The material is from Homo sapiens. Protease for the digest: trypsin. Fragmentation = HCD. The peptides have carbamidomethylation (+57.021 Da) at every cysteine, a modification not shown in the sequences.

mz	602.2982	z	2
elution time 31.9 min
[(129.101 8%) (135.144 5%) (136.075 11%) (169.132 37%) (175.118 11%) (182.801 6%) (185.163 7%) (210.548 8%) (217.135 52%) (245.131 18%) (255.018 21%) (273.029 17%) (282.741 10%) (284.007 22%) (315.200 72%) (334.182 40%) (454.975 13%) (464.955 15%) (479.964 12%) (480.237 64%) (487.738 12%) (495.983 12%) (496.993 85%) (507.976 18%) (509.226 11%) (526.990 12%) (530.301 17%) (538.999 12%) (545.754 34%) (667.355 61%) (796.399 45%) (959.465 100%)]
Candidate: LMYEHNLQR
Chance of being right: 0.99
Other candidates: none in contention
PTMs: none; Formula: C52H82N16O15S; Precursor error: -4.0 ppm; Intensity explained: 52%; Bond coverage: 6 of 8; Species: Homo sapiens; Observed mass: 1202.582 Da; Order not fixed by the main ion series: N6-Q8
Ions assigned: 136.075 is immonium Y; 175.118 is y1; 217.135 is a2; 245.131 is b2; 334.182 is y5++; 480.237 is y7++; 530.301 is y4; 545.754 is y8++; 667.355 is y5; 796.399 is y6; 959.465 is y7